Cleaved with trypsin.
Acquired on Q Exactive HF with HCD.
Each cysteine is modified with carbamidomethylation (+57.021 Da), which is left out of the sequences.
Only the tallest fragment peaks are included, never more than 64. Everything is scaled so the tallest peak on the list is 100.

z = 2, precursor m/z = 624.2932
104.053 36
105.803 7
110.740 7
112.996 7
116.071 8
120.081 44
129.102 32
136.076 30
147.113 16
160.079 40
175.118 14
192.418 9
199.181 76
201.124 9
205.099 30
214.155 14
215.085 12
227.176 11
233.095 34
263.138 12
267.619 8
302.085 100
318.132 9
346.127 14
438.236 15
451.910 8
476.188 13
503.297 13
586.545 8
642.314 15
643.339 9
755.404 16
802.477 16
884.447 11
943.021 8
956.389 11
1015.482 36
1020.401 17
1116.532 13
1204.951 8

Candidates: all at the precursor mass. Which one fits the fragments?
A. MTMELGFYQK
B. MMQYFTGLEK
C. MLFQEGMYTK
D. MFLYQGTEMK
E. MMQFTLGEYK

Result: A, MTMELGFYQK. Ion types: b and y; matched: 8 for A, 2 for B, 2 for C, 2 for D and 2 for E.

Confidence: firm
Peak annotations:
120.08 → imm(F)
104.05 → imm(M)
1015.48 → y8
233.10 → b2
129.10 → y1-H2O
205.10 → a2
136.08 → imm(Y)
755.40 → y6
147.11 → y1
642.31 → y5
438.24 → y3
346.13 → b3-H2O
1116.53 → y9
215.09 → b2-H2O
884.45 → y7